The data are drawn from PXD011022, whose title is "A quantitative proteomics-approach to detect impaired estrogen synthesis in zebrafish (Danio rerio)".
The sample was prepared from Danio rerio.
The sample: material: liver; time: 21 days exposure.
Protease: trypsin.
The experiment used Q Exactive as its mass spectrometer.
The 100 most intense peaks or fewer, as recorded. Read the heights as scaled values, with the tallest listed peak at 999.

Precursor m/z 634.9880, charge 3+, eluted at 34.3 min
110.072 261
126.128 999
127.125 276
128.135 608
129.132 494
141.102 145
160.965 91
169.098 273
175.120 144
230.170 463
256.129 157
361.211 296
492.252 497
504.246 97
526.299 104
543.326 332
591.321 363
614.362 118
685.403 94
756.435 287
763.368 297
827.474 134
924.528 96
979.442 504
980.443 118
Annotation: 175.120 [y1 +R] | 543.326 [y5] | 614.362 [y6 +A] | 685.403 [y7 +A] | 756.435 [y8 +A] | 827.474 [y9 +A] | 924.528 [y10 +P] | 361.211 [b1 +[TMT6plex]-M] | 492.252 [b2 +M] | 591.321 [b3 +V] | 763.368 [b5 +GD] | 979.442 [b7 +TD] | 526.299 [y5-NH3] | 141.102 [PA-CO internal] | 169.098 [PA internal] | 256.129 [PGT internal] | 230.170 [tag ion] | 126.128 [reporter] | 127.125 [reporter] | 128.135 [reporter] | 129.132 [reporter] | 980.443 [b7 isotope]
First choice: [TMT6plex]-MMVGDTDPAAAAPGTIR (prob. 99%)
Molecular formula: C77[13C]4H136N21[15N]O26S2
Monoisotopic mass: 1901.9542 Da
Explained intensity: 94%
Cleavages seen: 11 of 16
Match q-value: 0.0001
Protein: Nucleoside diphosphate kinase (nme4, A0AB40E4T4)
Taxon: Danio rerio
Precursor neutral mass: 1901.942 Da
Order taken from the database: G4-D5, T6-D7, P13-I16